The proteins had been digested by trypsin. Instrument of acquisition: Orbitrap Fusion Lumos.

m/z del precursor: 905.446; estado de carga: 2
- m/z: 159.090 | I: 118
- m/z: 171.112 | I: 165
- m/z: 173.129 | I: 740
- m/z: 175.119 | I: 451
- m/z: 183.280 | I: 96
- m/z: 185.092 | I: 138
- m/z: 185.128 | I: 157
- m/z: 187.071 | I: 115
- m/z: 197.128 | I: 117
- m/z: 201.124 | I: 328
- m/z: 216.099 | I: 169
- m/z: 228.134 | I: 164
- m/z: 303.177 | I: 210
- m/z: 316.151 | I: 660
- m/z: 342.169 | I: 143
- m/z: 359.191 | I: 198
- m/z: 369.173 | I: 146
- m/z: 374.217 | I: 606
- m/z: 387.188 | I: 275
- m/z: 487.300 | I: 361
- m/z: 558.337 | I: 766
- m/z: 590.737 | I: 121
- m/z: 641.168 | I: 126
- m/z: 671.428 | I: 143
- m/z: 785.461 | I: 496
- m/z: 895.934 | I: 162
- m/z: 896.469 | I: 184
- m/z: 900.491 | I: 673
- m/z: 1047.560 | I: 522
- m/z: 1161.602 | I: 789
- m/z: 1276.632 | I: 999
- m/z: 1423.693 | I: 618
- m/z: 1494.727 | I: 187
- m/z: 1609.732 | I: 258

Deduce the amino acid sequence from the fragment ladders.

The precursor m/z of 905.446 at charge 2+ translates to a neutral mass of 1808.877 Da.

y ions in order from the C-terminus, measured from water plus a proton (19.018):
y1 175.119: +156.101 = R
y2 303.177: +128.058 = Q
y3 374.217: +71.040 = A
y4 487.300: +113.083 = L/I
y5 558.337: +71.037 = A
y6 671.428: +113.091 = L/I
y7 785.461: +114.033 = N
y8 900.491: +115.030 = D
y9 1047.560: +147.069 = F
y10 1161.602: +114.042 = N
y11 1276.632: +115.030 = D
y12 1423.693: +147.061 = F
y13 1494.727: +71.034 = A
Difference between MH+ and the last y ion: 315.16 = a gap that this step does not resolve

The b ladder begins at 1.007 (a proton) and is read from the N-terminus:
b2 201.124: +200.117 = possibly L/I + S, or T + V (order not shown)
b3 316.151: +115.027 = D
b4 387.188: +71.037 = A

The steps fix <200.117>DAFDNFDNLALAQR, where a mass stands for residues that they leave open. L = Leu or Ile.

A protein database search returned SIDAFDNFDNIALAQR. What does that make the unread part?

200.117: SI, 200.116 by calculation
The whole peptide comes to 1808.869 Da, against 1808.877 measured.

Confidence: near certain
Annotated peaks:
y11	1276.632
y10	1161.602
y5	558.337
a2	173.129
y8	900.491
b3	316.151
y12	1423.693
y3	374.217
y9	1047.560
y7	785.461
y1	175.119
y4	487.300
b2	201.124
b4	387.188
y2	303.177
a4	359.191
y13	1494.727
internal-NI	228.134
internal-IA	185.128
b4-H2O	369.173
y6	671.428
internal-DA	187.071